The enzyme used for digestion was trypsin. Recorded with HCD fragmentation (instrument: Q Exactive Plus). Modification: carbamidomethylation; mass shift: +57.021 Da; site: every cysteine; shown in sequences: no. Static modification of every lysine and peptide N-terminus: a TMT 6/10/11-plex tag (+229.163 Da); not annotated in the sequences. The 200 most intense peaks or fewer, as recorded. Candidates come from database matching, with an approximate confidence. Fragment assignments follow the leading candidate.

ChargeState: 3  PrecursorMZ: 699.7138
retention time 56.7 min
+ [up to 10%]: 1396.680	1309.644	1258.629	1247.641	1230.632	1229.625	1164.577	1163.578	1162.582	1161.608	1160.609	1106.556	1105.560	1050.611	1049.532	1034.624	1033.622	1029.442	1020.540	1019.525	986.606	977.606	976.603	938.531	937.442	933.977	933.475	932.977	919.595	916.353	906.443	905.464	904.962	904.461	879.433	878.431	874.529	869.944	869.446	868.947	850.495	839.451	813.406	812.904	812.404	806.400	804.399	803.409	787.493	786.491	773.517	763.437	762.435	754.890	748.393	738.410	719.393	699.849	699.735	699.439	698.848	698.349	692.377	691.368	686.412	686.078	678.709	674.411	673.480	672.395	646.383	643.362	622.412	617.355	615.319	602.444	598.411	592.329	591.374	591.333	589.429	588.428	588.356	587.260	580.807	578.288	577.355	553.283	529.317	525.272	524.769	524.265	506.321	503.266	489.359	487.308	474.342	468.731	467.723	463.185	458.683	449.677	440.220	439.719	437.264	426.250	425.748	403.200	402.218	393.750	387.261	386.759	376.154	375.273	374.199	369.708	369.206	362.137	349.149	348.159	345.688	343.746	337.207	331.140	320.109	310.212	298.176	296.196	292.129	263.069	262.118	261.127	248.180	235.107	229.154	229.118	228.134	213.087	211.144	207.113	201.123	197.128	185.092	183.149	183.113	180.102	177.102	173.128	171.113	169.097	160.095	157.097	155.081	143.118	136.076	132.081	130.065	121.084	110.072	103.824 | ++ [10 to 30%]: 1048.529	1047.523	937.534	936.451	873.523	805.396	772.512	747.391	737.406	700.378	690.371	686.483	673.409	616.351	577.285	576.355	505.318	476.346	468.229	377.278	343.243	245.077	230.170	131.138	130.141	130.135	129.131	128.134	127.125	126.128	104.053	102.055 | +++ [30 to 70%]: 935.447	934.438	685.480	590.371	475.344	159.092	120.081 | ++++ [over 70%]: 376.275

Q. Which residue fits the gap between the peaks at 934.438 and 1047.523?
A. The residue mass of leucine or isoleucine (L/I) is 113.084, which matches the gap of 113.085.

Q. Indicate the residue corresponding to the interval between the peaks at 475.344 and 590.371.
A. The match is aspartate (D): gap 115.027, residue mass 115.027.

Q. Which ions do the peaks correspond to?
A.
m/z 376.275: y1
m/z 475.344: y2
m/z 590.371: y3
m/z 737.406: y4
m/z 369.206: y4++
m/z 850.495: y5
m/z 425.748: y5++
m/z 1050.611: y7
m/z 577.285: b3
m/z 690.371: b4
m/z 805.396: b5
m/z 934.438: b6
m/z 1047.523: b7
m/z 1160.609: b8
m/z 1247.641: b9
m/z 673.409: y4-CH4SO
m/z 719.393: y4-H2O
m/z 337.207: y4-CH4SO++
m/z 786.491: y5-CH4SO
m/z 393.750: y5-CH4SO++
m/z 873.523: y6-CH4SO
m/z 986.606: y7-CH4SO
m/z 1229.625: b9-H2O
m/z 906.443: a6
m/z 1019.525: a7
m/z 173.128: int(LS-CO)
m/z 183.113: int(LS-H2O)
m/z 201.123: int(LS)
m/z 229.118: int(DI)
m/z 245.077: int(DE)
m/z 261.127: int(LM[Oxidation])
m/z 263.069: int(M[Oxidation]D)
m/z 348.159: int(SLM[Oxidation])
m/z 362.137: int(M[Oxidation]DV)
m/z 376.154: int(LM[Oxidation]D)
m/z 463.185: int(SLM[Oxidation]D)
m/z 102.055: E immonium
m/z 104.053: M immonium
m/z 230.170: whole tag
m/z 126.128: tag reporter
m/z 127.125: tag reporter
m/z 128.134: tag reporter
m/z 129.131: tag reporter
m/z 130.135: tag reporter
m/z 130.141: tag reporter
m/z 131.138: tag reporter
m/z 369.708: y4++ isotope
m/z 377.278: y1 isotope
m/z 426.250: y5++ isotope
m/z 476.346: y2 isotope
m/z 578.288: b3 isotope
m/z 591.374: y3 isotope
m/z 674.411: y4-CH4SO isotope
m/z 691.368: b4 isotope
m/z 692.377: b4 2nd isotope
m/z 738.410: y4 isotope
m/z 787.493: y5-CH4SO isotope
m/z 806.400: b5 isotope
m/z 874.529: y6-CH4SO isotope
m/z 935.447: b6 isotope
m/z 936.451: b6 2nd isotope
m/z 1048.529: b7 isotope
m/z 1049.532: b7 2nd isotope
m/z 1161.608: b8 isotope
m/z 1230.632: b9-H2O isotope

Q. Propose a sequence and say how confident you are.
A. TMDIDEILSLM[Oxidation]DVK
Confidence: high

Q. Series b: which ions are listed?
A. b3, b4, b5, b6, b7, b8 and b9.

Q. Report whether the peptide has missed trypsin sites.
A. None were missed.

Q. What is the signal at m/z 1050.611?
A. For m/z 1050.611, the assignment is y7: the last 7 residues (LSLMDVK), charge 1+.